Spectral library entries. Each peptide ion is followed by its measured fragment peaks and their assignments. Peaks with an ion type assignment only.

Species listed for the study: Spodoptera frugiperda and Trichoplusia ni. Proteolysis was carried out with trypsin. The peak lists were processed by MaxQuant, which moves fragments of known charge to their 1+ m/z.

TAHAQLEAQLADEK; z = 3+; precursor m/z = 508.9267
258.14(100) [y2-H2O] 575.30(91) [y5] 462.22(86) [y4] 276.16(83) [y2] 622.33(82) [b6] 147.11(61) [y1] 774.40(61) [y7] 686.34(58) [y6-NH3]
381.19(33) [b4] 129.10(31) [y1-H2O] 130.09(27) [y1-NH3] 200.10(27) [int AQ] 605.31(27) [b6-NH3] 391.18(22) [y3] 209.10(22) [int AH] 300.16(19) [int LAD]
310.15(19) [b3]
Match confidence: almost certain, 99%

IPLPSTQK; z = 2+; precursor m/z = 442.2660
560.30(100) [y5] 183.15(43) [a2] 770.44(39) [y7] 211.14(28) [b2] 673.39(16) [y6] 147.11(7) [y1] 280.66(7) [y5(2+)] 129.10(6) [y1-H2O]
376.22(5) [y3] 542.29(4) [y5-H2O] 463.25(4) [y4] 130.09(2) [y1-NH3] 414.20(2) [int PSTQ] 543.28(2) [y5-NH3] 275.17(2) [y2] 337.20(1) [y6(2+)]
Match confidence: almost certain, 99%

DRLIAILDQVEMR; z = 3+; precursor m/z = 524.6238
682.42(100) [b6] 777.35(76) [y6] 569.34(71) [b5] 534.27(37) [y4] 435.20(31) [y3] 654.43(13) [a6] 306.16(13) [y2] 890.44(12) [y7]
645.30(12) [y5-NH3] 795.52(11) [b7] 662.33(10) [y5] 175.12(10) [y1]
Match confidence: almost certain, 99%